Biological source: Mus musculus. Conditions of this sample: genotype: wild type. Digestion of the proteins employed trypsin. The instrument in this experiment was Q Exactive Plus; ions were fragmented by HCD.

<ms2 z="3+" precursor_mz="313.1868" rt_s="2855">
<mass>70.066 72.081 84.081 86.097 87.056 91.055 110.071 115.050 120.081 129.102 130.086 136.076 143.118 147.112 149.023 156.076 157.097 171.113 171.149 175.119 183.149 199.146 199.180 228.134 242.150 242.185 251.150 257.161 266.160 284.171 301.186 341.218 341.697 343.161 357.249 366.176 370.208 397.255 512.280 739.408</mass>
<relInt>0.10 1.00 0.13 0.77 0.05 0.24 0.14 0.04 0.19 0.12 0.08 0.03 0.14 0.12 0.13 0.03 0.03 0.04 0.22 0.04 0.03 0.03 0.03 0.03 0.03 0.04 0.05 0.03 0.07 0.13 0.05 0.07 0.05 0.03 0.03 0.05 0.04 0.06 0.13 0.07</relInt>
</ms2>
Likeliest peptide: VVGGLDIHK
Assignment confidence: 0.99
Alternatives: none close
Theoretical neutral mass: 936.5393 Da
Share of listed intensity explained: 77%
Backbone bonds with an ion: 6 of 8
Protein: Calcineurin subunit B type 1 (Ppp3r1, Q63810)
Residues: 156-164
Observed mass: 936.539 Da
Residues the ladder does not order: G4-L5
Peak labels: 72.081 immonium V | 84.081 immonium K-17 | 86.097 immonium L/I | 87.056 internal GG-28 | 110.071 immonium H | 115.050 internal GG | 129.102 y(1)-18 | 130.086 y(1)-17 | 143.118 internal GL-28 | 147.112 y(1) | 157.097 internal VG | 171.113 internal GL | 171.149 a(2) | 199.146 b(2) | 228.134 y(6)(3+) | 251.150 internal IH | 266.160 y(2)-18 | 284.171 y(2) | 341.697 y(6)(2+) | 343.161 internal GGLD | 366.176 internal DIH | 370.208 y(7)(2+) | 397.255 y(3) | 512.280 y(4) | 739.408 y(7)